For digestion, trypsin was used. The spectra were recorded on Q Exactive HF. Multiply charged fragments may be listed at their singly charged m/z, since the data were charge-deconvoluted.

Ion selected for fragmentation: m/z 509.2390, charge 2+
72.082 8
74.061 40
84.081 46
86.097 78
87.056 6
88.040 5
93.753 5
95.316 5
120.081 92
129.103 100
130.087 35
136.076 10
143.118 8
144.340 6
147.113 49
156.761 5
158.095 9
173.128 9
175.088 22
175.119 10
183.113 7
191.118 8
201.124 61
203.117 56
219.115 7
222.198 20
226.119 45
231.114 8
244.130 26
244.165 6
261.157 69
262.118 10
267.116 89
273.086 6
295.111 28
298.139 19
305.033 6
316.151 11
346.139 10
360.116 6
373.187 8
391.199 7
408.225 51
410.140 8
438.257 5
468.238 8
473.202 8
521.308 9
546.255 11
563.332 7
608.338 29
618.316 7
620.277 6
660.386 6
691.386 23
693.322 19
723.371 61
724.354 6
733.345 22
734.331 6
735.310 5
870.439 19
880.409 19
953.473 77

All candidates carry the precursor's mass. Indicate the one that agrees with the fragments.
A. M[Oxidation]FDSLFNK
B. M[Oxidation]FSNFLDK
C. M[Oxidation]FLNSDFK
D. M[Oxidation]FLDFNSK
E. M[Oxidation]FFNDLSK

M[Oxidation]FDSLFNK, option A.

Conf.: 0.99
What each peak is: 129.103 is y1-H2O+ | 120.081 is imm(F) | 267.116 is a2+ | 86.097 is imm(L/I) | 261.157 is y2+ | 201.124 is int. SL | 723.371 is y6+ | 408.225 is y3+ | 147.113 is y1+ | 84.081 is imm(K-NH3) | 130.087 is y1-NH3+ | 608.338 is y5+ | 295.111 is b2+ | 244.130 is y2-NH3+ | 298.139 is int. DSL-H2O | 870.439 is y7+ | 693.322 is b6-CH4SO+ | 546.255 is b5-CH4SO+ | 316.151 is int. DSL | 346.139 is b3-CH4SO+ | 262.118 is int. FN | 521.308 is y4+ | 173.128 is int. SL-CO | 410.140 is b3+ | 231.114 is b2-CH4SO+ | 391.199 is y3-NH3+ | 183.113 is int. SL-H2O | 87.056 is imm(N) | 88.040 is imm(D)